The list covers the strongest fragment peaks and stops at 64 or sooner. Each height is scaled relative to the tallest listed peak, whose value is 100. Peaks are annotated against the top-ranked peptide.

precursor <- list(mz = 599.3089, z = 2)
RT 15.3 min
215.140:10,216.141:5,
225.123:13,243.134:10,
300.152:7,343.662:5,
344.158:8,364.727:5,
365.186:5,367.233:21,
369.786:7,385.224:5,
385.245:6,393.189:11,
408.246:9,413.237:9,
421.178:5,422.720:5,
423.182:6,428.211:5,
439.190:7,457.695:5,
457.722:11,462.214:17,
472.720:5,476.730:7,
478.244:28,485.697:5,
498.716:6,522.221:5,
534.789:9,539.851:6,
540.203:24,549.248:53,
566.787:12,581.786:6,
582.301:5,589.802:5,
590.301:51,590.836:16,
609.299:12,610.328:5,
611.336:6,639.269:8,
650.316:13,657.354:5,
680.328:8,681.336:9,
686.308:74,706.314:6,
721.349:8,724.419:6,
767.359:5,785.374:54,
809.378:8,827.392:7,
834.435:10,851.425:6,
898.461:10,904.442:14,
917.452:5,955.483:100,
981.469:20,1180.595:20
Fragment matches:
y4: 462.214
y5: 549.248
y6: 686.308
y6 2+: 343.662
y7: 785.374
y7 2+: 393.189
y8: 898.461
y9: 955.483
y9 2+: 478.244
y10 2+: 534.789
b2: 243.134
b3: 300.152
b4: 413.237
b8: 851.425
y7-H2O: 767.359
b2-H2O: 225.123
b9-H2O: 904.442
a2: 215.140
a4: 385.245
parent-H2O 2+: 590.301
int. VHSD: 439.190
Proposed peptide: EIGIVHSDAEK
How sure: 0.99
Alternative assignments: none close
Monoisotopic mass: 1196.6037 Da
Precursor error: -0.4 ppm
Matched intensity: 58%
Bond coverage: 8 of 10
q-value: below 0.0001
Protein: Pinin (PNN, Q3SYT5)
Organism: Bos taurus
Residues whose order the peaks leave open: A9-K11

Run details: The biological material was derived from Bos taurus. Conditions of this sample: strain: Holstein (donor dams); material: pooled embryos; setting: developed in vivo; time: blastocyst. Digestion enzyme: trypsin. Instrument: timsTOF Pro.